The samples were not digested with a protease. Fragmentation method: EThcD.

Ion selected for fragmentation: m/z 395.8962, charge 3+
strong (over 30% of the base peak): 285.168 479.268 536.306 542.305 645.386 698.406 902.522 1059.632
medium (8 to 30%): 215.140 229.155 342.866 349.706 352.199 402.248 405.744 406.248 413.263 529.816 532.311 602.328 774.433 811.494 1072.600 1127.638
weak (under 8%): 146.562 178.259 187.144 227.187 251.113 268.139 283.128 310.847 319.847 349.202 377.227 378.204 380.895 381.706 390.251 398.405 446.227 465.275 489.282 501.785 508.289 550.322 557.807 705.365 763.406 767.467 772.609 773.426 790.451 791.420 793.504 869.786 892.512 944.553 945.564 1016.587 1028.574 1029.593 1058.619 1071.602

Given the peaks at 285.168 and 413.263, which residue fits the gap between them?
Gap of 128.095 observed, consistent with residue mass 128.095 for lysine (K).

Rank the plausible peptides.
[Gln->pyro-Glu]-QRKERLYPL
P(correct): 0.99

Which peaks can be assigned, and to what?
{"y2": 229.155, "b2-NH3": 251.113, "b2": 268.139, "c2": 285.168, "c5²⁺": 349.706, "c6²⁺": 406.248, "c3": 413.263, "b7²⁺": 479.268, "z4": 489.282, "z8²⁺": 529.816, "c8²⁺": 536.306, "c4": 542.305, "z5": 645.386, "c5": 698.406, "y6-NH3": 773.426, "z6": 774.433, "y6": 790.451, "c6": 811.494, "z7": 902.522, "z8": 1058.619, "z8+H": 1059.632, "c8": 1071.602}

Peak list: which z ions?
z4, z5, z6, z7 and z8.

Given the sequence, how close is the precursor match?
Calculated m/z 395.8961 implies an error of +0.2 ppm.